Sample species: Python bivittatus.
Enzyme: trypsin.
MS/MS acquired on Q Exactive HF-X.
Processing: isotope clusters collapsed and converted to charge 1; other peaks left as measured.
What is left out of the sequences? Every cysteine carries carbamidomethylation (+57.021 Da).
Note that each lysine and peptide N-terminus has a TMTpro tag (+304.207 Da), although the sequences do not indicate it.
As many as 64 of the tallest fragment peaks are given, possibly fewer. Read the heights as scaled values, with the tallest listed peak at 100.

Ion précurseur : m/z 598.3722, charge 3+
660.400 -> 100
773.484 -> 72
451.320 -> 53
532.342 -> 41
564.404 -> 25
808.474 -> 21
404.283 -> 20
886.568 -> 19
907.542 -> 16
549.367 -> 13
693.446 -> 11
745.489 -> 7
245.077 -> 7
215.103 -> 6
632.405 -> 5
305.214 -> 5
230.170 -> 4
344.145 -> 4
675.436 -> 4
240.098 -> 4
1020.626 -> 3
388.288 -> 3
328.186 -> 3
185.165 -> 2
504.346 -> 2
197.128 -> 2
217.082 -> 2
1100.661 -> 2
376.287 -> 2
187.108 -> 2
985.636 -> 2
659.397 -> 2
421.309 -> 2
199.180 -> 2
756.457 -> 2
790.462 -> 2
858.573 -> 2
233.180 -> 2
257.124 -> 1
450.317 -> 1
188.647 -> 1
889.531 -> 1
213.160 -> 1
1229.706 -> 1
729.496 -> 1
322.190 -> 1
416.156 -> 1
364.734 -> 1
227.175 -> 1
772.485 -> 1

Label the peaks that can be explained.
451.320 y1, 564.404 y2, 693.446 y3, 808.474 y4, 907.542 y5, 1020.626 y6, 404.283 b1, 532.342 b2, 660.400 b3, 773.484 b4, 886.568 b5, 985.636 b6, 1100.661 b7, 1229.706 b8, 675.436 y3-H2O, 790.462 y4-H2O, 889.531 y5-H2O, 756.457 b4-NH3, 376.287 a1, 504.346 a2, 632.405 a3, 745.489 a4, 858.573 a5, 185.165 internal IV-CO, 187.108 internal VD-CO, 199.180 internal LI-CO, 213.160 internal IV, 215.103 internal VD, 217.082 internal DE-CO, 227.175 internal LI, 245.077 internal DE, 257.124 internal QQ, 328.186 internal IVD, 344.145 internal VDE, 305.214 intact tag

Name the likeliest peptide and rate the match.
VQQLIVDELK (high)

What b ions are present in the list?
b1, b2, b3, b4, b5, b6, b7 and b8.